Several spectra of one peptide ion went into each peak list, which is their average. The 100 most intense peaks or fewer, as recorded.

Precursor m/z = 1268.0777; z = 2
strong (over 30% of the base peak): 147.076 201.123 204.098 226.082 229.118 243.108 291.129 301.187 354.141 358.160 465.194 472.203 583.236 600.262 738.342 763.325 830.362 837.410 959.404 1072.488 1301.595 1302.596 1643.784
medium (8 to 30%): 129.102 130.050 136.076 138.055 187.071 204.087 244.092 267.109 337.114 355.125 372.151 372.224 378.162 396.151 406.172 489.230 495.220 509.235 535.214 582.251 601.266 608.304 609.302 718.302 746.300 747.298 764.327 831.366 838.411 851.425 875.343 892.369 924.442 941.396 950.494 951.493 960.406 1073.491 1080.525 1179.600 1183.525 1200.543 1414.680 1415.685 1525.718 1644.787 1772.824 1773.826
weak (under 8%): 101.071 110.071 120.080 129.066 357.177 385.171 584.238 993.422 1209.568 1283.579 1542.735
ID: DIENQYETQITQIEHEVSSSGQ (0.99)
Theoretical neutral mass: 2534.1409 Da | Share of listed intensity explained: 81% | Bond coverage: 18 of 21 | Protein match: Keratin, type I cytoskeletal 9 (KRT9, P35527)
Peak annotations: 101.07 (Imm-Q); 110.07 (Imm-H); 129.07 (y1-H2O); 130.05 (y1-NH3); 136.08 (Imm-Y); 147.08 (y1); 187.07 (y2-NH3); 201.12 (a2); 204.10 (y2); 226.08 (internal EN-H2O); 229.12 (b2); 243.11 (internal NQ); 244.09 (internal EN); 267.11 (internal EH); 291.13 (y3); 354.14 (internal ENQ-H2O); 357.18 (internal IEN); 358.16 (b3); 372.15 (internal ENQ); 378.16 (y4); 396.15 (internal EHE); 406.17 (internal NQY); 465.19 (y5); 472.20 (b4); 495.22 (internal EHEV); 509.24 (internal IEHE); 535.21 (internal ENQY); 582.25 (b5-H2O); 583.24 (b5-NH3); 584.24 (b5-NH3 iso1); 600.26 (b5); 601.27 (b5 iso1); 746.30 (b6-NH3); 747.30 (b6-NH3 iso1); 763.33 (b6); 764.33 (b6 iso1); 830.36 (y8); 831.37 (y8 iso1); 875.34 (b7-NH3); 892.37 (b7); 941.40 (y9-H2O); 959.40 (y9); 960.41 (y9 iso1); 993.42 (b8); 1072.49 (y10); 1073.49 (y10 iso1); 1183.53 (y11-NH3); 1200.54 (y11); 1283.58 (y12-H2O); 1301.60 (y12); 1302.60 (y12 iso1); 1414.68 (y13); 1415.69 (y13 iso1); 1525.72 (y14-NH3); 1542.74 (y14); 1643.78 (y15); 1644.79 (y15 iso1); 1772.82 (y16); 1773.83 (y16 iso1)

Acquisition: The material is from Homo sapiens. MS2 fragmentation method: HCD.